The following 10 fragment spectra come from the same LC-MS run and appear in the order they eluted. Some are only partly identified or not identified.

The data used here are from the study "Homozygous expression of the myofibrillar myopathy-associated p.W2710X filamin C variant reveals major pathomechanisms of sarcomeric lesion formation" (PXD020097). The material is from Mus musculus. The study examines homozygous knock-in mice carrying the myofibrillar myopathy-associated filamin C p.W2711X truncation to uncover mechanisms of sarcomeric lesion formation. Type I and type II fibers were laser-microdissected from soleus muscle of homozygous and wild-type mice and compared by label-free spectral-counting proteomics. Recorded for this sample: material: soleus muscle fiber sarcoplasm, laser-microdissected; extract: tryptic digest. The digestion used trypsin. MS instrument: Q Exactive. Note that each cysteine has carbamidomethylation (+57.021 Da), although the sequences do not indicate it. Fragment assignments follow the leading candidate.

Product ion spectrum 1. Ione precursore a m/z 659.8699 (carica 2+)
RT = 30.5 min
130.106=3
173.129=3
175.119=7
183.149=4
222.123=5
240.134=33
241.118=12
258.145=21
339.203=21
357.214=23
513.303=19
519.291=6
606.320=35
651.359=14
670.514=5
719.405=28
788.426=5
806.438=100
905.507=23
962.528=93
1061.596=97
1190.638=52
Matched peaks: 175.12 = y1; 519.29 = y5; 606.32 = y6; 719.41 = y7; 806.44 = y8; 905.51 = y9; 962.53 = y10; 1061.60 = y11; 1190.64 = y12; 258.15 = b2; 357.21 = b3; 513.30 = b5; 788.43 = y8-H2O; 240.13 = b2-H2O; 241.12 = b2-NH3; 339.20 = b3-H2O; 651.36 = parent-NH3²⁺
Peptide candidates: {"KEVGVSISGSTVR": "99%"}
PTMs: none | Monoisotopic mass: 1317.7252 Da | Matched intensity: 97% | Cleavages seen: 9 of 12 | Species: Mus musculus

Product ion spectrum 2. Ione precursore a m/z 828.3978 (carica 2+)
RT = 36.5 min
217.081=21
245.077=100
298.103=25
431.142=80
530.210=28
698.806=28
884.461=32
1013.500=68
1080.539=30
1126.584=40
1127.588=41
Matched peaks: 884.46 = y7; 1013.50 = y8; 1126.58 = y9; 245.08 = b2; 431.14 = b4; 530.21 = b5; 698.81 = b12²⁺; 298.10 = b3-H2O; 217.08 = a2; 1127.59 = y9 13C
Peptide candidates: {"DEADVLEDDRTHIK": "90%"}
PTMs: none | Monoisotopic mass: 1654.7798 Da | Matched intensity: 94% | Cleavages seen: 6 of 13 | Species: Mus musculus

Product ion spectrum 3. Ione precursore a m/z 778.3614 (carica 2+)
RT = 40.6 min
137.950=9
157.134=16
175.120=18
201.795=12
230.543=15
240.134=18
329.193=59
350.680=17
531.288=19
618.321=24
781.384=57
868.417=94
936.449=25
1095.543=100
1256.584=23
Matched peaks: 175.12 = y1; 329.19 = y3; 531.29 = y5; 618.32 = y6; 781.38 = y7; 868.42 = y8; 1095.54 = y11
Peptide candidates: {"GGVSCGGLSYSTTPGR": "90%"}
PTMs: only the fixed ones | Monoisotopic mass: 1554.7097 Da | Matched intensity: 73% | Cleavages seen: 7 of 15

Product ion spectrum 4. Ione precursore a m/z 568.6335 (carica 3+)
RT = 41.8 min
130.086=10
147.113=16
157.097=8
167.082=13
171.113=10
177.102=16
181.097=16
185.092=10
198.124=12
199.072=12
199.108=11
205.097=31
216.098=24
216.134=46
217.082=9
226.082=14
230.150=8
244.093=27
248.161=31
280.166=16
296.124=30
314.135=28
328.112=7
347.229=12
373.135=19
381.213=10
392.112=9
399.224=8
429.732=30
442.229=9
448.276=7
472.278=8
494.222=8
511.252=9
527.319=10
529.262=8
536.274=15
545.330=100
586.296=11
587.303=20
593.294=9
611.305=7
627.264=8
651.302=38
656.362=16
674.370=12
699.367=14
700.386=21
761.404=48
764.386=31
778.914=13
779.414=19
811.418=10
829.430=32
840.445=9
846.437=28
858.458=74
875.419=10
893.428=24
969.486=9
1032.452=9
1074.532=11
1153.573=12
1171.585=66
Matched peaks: 147.11 = y1; 248.16 = y2; 347.23 = y3; 448.28 = y4; 545.33 = y5; 674.37 = y6; 761.40 = y7; 858.46 = y8; 429.73 = y8²⁺; 1074.53 = y10; 1171.59 = y11; 586.30 = y11²⁺; 778.91 = y15²⁺; 205.10 = b2; 846.44 = b8; 130.09 = y1-NH3; 230.15 = y2-H2O; 527.32 = y5-H2O; 656.36 = y6-H2O; 840.45 = y8-H2O; 969.49 = y9-H2O; 529.26 = y10-NH3²⁺; 1153.57 = y11-H2O; 177.10 = a2; 157.10 = int(PS-CO); 167.08 = int(PS-H2O); 171.11 = int(GL); 181.10 = int(PT-H2O); 185.09 = int(PS); 198.12 = int(SK-H2O); 199.07 = int(SE-H2O); 199.11 = int(PT); 216.13 = int(SK); 217.08 = int(SE); 296.12 = int(PSE-H2O); 314.14 = int(PSE); 399.22 = int(PTVT); 442.23 = int(KPSE); 611.31 = int(PSEPTV); 627.26 = int(PSEPSE); 779.41 = y15²⁺ 13C
Peptide candidates: {"FGLSKPSEPSEPTVTK": "99%"}
PTMs: none | Monoisotopic mass: 1702.8778 Da | Matched intensity: 69% | Cleavages seen: 12 of 15 | Species: Mus musculus
Likely co-fragmented peptide: NEEIDEM[+15.9949]IK, 2+, precursor 568.76. Ions: 244.09 = b2; 373.14 = b3; 536.27 = y4; 651.30 = y5; 764.39 = y6; 893.43 = y7

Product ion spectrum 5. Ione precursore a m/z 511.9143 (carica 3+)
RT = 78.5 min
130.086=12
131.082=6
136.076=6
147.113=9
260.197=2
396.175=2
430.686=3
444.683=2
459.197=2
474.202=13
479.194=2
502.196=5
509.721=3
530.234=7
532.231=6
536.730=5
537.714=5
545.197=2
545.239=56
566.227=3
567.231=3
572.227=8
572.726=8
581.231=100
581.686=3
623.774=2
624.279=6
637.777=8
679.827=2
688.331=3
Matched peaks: 147.11 = y1; 260.20 = y2; 130.09 = y1-NH3
Peptide candidates: {"ATEEPSGTGSDELIK": "60%"}

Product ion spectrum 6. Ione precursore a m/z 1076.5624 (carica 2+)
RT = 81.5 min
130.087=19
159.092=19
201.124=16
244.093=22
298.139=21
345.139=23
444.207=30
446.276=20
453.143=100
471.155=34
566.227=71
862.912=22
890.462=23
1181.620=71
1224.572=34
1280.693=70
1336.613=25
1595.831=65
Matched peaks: 446.28 = y3; 890.46 = y7; 1181.62 = y9; 1280.69 = y10; 1595.83 = y13; 201.12 = b2; 444.21 = b4; 130.09 = y1-NH3; 298.14 = b3-H2O; 244.09 = int(DQ); 345.14 = int(TDQ); 159.09 = imm W
Peptide candidates: {"VTDQISDIVYKDDLTWLK": "90%"}
PTMs: none | Monoisotopic mass: 2151.1100 Da | Matched intensity: 58% | Cleavages seen: 7 of 17 | Species: Mus musculus

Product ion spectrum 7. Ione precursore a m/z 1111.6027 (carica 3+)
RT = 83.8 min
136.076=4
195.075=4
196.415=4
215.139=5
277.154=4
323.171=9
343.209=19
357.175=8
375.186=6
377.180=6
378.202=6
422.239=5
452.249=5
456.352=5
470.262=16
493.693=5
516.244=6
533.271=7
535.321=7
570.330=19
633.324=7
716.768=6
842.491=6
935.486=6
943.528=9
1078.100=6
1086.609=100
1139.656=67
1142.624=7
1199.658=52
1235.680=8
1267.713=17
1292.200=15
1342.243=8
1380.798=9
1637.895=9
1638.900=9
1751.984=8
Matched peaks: 343.21 = y3; 842.49 = y8; 943.53 = y9; 1139.66 = y11; 570.33 = y11²⁺; 1267.71 = y12; 1380.80 = y13; 1637.90 = y15; 1086.61 = y20²⁺; 1199.66 = y22²⁺; 1292.20 = y24²⁺; 375.19 = b4; 935.49 = b9; 1078.10 = y20-NH3²⁺; 1142.62 = y21-NH3²⁺; 357.18 = b4-H2O; 470.26 = b5-H2O; 633.32 = b6-H2O; 215.14 = int(TL); 277.15 = int(LY); 323.17 = int(PPQ); 377.18 = int(YVN); 378.20 = int(TLY); 422.24 = int(PPQV); 535.32 = int(PPQVL); 136.08 = imm Y; 1638.90 = y15 13C
Peptide candidates: {"SSVTLYVNAPEPPQVLQELQPVTVQSGKPAR": "90%"}
PTMs: none | Monoisotopic mass: 3331.7776 Da | Matched intensity: 87% | Cleavages seen: 11 of 30 | Species: Mus musculus

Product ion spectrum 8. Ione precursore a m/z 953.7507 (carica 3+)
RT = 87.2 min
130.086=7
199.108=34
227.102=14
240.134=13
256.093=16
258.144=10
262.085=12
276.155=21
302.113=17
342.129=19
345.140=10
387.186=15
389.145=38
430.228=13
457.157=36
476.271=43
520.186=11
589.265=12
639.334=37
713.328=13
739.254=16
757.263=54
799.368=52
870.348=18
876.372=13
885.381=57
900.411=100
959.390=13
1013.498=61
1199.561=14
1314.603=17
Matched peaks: 276.16 = y2; 476.27 = y4; 639.33 = y5; 799.37 = y6; 900.41 = y7; 1013.50 = y8; 1199.56 = y10; 885.38 = y16²⁺; 345.14 = b4; 589.27 = b6; 130.09 = y1-NH3; 258.14 = y2-H2O; 876.37 = y16-H2O²⁺; 256.09 = b3-H2O; 959.39 = b9-H2O; 199.11 = int(PE-CO); 227.10 = int(PE); 262.09 = int(TC); 302.11 = int(WD); 342.13 = int(PED); 387.19 = int(DSAI); 389.15 = int(SWD); 457.16 = int(PEDD); 520.19 = int(MSWD)
Peptide candidates: {"ADSAIMSWDIPEDDGGGEITCYSIEK": "90%"}
PTMs: only the fixed ones | Monoisotopic mass: 2858.2263 Da | Matched intensity: 82% | Cleavages seen: 10 of 25 | Species: Mus musculus

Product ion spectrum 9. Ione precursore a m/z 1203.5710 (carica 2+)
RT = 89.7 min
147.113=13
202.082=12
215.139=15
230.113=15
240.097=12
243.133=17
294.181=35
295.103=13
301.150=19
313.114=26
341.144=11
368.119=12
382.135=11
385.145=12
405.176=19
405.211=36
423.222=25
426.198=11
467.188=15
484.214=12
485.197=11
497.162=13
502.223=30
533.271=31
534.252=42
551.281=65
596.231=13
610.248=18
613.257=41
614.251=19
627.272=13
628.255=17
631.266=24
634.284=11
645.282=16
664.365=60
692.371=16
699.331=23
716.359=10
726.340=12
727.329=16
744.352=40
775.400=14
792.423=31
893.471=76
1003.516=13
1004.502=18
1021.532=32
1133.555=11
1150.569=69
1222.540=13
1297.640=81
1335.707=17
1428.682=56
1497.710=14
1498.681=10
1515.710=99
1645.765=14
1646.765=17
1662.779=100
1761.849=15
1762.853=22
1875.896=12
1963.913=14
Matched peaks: 147.11 = y1; 294.18 = y2; 423.22 = y3; 551.28 = y4; 664.37 = y5; 792.42 = y6; 893.47 = y7; 1021.53 = y8; 1150.57 = y9; 1297.64 = y10; 1428.68 = y11; 1515.71 = y12; 1662.78 = y13; 1761.85 = y14; 1875.90 = y15; 243.13 = b2; 645.28 = b7; 744.35 = b8; 405.21 = y3-H2O; 533.27 = y4-H2O; 534.25 = y4-NH3; 775.40 = y6-NH3; 1003.52 = y8-H2O; 1004.50 = y8-NH3; 1133.56 = y9-NH3; 1497.71 = y12-H2O; 1498.68 = y12-NH3; 1645.77 = y13-NH3; 426.20 = b5-H2O; 627.27 = b7-H2O; 628.26 = b7-NH3; 726.34 = b8-H2O; 727.33 = b8-NH3; 215.14 = a2; 716.36 = a8; 202.08 = int(SN); 230.11 = int(QT); 301.15 = int(SNV); 405.18 = int(FEQ); 1646.77 = y13-NH3 13C; 1762.85 = y14 13C
Peptide candidates: {"IEGGSSNVFSMFEQTQIQEFK": "99%"}
PTMs: none | Monoisotopic mass: 2405.1209 Da | Matched intensity: 76% | Cleavages seen: 16 of 20

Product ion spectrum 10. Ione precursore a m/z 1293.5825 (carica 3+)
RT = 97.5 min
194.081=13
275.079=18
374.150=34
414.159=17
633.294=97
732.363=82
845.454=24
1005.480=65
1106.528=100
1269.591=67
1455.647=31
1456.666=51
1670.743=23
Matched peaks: 633.29 = y6; 732.36 = y7; 845.45 = y8; 1005.48 = y9; 1106.53 = y10; 1269.59 = y11; 1455.65 = y13; 1670.74 = y15; 275.08 = b2; 374.15 = b3
Peptide candidates: {"CNVSLQDSVGELELFDVDTSQSGEYTCIVSNEAGR": "90%"}
PTMs: only the fixed ones | Monoisotopic mass: 3877.7258 Da | Matched intensity: 87% | Cleavages seen: 10 of 34 | Species: Mus musculus